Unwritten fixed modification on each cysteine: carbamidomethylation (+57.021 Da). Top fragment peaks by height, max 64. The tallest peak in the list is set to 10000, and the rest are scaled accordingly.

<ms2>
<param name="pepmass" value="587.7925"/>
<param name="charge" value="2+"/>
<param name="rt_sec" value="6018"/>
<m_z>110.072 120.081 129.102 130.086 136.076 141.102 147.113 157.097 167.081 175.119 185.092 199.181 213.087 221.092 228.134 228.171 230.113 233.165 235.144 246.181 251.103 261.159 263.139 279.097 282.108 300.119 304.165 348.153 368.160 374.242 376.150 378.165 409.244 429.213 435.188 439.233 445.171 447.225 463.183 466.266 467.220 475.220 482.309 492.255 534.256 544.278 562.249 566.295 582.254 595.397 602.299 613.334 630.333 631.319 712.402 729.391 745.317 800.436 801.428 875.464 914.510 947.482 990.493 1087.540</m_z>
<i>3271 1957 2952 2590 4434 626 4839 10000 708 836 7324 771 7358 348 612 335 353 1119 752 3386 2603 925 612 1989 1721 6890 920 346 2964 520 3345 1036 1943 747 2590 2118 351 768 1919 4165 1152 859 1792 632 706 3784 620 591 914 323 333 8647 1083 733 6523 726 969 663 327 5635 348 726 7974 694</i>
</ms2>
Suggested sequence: SPDYVFGYVK
Confidence in the match: 99%
Calculated mass: 1173.5706 Da | Mass error: -0.2 ppm | Intensity explained: 83% | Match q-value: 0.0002
Peak labels: F immonium = 120.081 | y1-18 = 129.102 | y1-17 = 130.086 | Y immonium = 136.076 | y1 = 147.113 | a2 = 157.097 | b2-18 = 167.081 | b2 = 185.092 | PD internal = 213.087 | GY internal = 221.092 | y2-18 = 228.171 | YV-28 internal = 235.144 | y2 = 246.181 | DY-28 internal = 251.103 | YV internal = 263.139 | DY internal = 279.097 | b3-18 = 282.108 | b3 = 300.119 | VFG internal = 304.165 | FGY internal = 368.160 | PDY internal = 376.150 | DYV internal = 378.165 | y3 = 409.244 | a4 = 435.188 | b4-18 = 445.171 | b4 = 463.183 | y4 = 466.266 | PDYV internal = 475.220 | a5 = 534.256 | y9^2 = 544.278 | b5 = 562.249 | y5 = 613.334 | y6 = 712.402 | y7 = 875.464 | y8 = 990.493 | y9 = 1087.540

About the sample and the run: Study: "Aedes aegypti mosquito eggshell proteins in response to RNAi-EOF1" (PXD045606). Sample organism: Aedes aegypti aegypti. Experimental condition: material: eggshell from mature ovarian follicles; extract: 6 M guanidine hydrochloride extraction, gel band; time: 4 days after blood meal. The peptides result from digestion with trypsin. Acquisition instrument: Q Exactive Plus.